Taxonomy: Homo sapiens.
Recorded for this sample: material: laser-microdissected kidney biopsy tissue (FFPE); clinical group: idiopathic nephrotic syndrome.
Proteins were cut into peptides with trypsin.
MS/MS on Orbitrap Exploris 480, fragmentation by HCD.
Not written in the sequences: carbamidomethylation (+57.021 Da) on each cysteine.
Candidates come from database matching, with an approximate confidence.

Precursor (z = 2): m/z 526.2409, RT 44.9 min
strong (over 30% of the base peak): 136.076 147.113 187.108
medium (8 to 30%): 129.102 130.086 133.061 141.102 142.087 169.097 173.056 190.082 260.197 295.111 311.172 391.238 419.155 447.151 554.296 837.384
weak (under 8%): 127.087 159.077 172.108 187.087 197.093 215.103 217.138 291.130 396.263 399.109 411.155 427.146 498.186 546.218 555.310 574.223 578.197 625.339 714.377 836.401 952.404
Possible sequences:
1. DVDN(-nh3)AYMIK	leaning
Measured neutral mass: 1050.467 Da
Fragment ions:
129.102	y1-H2O+
130.086	y1-NH3+
136.076	imm(Y)
147.113	y1+
187.108	a2+
197.093	b2-H2O+
215.103	b2+
260.197	y2+
295.111	internal YM
391.238	y3+
427.146	b4+
447.151	internal DN(-nh3)AY
498.186	b5+
554.296	y4+
625.339	y5+
837.384	y7+